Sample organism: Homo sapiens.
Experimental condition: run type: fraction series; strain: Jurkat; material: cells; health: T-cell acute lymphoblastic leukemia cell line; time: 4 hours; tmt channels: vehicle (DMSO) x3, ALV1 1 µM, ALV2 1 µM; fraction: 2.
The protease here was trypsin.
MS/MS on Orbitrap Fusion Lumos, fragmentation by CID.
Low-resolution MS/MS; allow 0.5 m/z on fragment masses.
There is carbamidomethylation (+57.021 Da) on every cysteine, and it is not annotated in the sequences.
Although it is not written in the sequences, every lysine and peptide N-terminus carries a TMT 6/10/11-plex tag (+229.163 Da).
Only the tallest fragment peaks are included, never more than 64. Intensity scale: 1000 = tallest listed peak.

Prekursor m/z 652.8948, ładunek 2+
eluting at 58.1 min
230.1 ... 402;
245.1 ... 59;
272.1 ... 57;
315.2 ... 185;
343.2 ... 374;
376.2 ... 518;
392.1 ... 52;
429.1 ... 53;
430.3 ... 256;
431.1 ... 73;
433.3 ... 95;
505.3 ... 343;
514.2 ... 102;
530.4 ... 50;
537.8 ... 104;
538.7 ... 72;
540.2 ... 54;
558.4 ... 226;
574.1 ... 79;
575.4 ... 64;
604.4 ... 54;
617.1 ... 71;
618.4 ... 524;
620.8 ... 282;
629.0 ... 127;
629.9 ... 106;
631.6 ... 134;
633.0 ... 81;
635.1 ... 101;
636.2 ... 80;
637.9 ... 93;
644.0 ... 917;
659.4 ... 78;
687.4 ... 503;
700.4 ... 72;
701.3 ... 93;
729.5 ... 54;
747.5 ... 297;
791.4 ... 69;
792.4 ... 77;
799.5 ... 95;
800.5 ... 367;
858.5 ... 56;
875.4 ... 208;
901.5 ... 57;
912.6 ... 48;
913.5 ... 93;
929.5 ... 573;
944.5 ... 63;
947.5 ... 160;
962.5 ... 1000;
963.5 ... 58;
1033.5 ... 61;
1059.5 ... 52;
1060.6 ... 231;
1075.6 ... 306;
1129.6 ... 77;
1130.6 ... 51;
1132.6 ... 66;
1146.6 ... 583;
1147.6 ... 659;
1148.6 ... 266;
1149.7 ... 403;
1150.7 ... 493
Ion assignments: y1 376.2, y2 505.3, y3 618.4, y4 747.5, y5 875.4, y6 962.5, b1 343.2, b2 430.3, b3 558.4, b4 687.4, b5 800.5, b6 929.5, y4-H2O 729.5, y5-NH3 858.5, y6-H2O 944.5, b3-H2O 540.2, b6-NH3 912.6, a1 315.2, a3 530.4, a4 659.4, a6 901.5, p-H2O++ 644.0, b2 iso1 431.1, y6 iso1 963.5
Possible identities: {"LSQELEK": "secure"}
Modified residues: only the fixed ones; Error: -0.2 ppm; Backbone bonds with an ion: 6 of 6; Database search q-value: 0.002; From protein: Protein Daple (CCDC88C, Q9P219); Location: 931-937; Observed mass: 1303.775 Da; Stretches of unproven order: none